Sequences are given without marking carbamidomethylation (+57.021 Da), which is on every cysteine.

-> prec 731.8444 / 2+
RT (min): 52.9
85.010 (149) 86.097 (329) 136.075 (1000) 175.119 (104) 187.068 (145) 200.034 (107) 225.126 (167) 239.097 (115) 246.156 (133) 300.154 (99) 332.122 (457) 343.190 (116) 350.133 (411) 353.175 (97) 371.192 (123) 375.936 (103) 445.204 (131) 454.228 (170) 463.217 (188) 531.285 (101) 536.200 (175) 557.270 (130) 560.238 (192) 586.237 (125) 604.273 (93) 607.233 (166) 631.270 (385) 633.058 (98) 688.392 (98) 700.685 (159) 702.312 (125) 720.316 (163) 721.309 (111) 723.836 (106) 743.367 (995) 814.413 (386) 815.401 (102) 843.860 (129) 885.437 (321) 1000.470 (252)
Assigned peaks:
* 175.119 = y1
* 246.156 = y2
* 531.285 = y5
* 743.367 = y7
* 814.413 = y8
* 885.437 = y9
* 1000.470 = y10
* 557.270 = y11++
* 187.068 = b2
* 350.133 = b3
* 463.217 = b4
* 720.316 = b7
* 332.122 = b3-H2O
* 445.204 = b4-H2O
* 560.238 = b5-H2O
* 631.270 = b6-H2O
* 702.312 = b7-H2O
* 300.154 = int. LDA
* 371.192 = int. LDAA
* 86.097 = imm(L/I)
* 136.075 = imm(Y)
Match: Q[Deamidated]GYLDAAPDGIDAR
Confidence: 0.99
PTMs: deamidation on Q1
Elemental formula: C62H95N17O24
Calculated mass: 1461.6736 Da
Neutral mass: 1461.674 Da

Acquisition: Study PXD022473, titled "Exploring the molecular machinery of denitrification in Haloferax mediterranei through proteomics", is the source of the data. This sample is of Haloferax mediterranei ATCC 33500 origin. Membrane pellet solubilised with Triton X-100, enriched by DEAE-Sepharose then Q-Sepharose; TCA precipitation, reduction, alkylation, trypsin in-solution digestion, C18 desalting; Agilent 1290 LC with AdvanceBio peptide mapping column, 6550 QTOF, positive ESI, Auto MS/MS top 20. Conditions of this sample: strain: R-4 (ATCC 33500); material: membrane fraction (detergent micelles); genotype: wild type; treatment: anaerobic with 50 mM nitrate (denitrifying); time: 6 days anaerobic incubation; medium: 20% salt water with 0.5% yeast extract; extract: Triton X-100 solubilised membrane proteins; method: reversed-phase peptide LC, positive ESI QTOF, Auto MS/MS. Enzymatic digestion was performed using trypsin. MS2 fragmentation method: CID.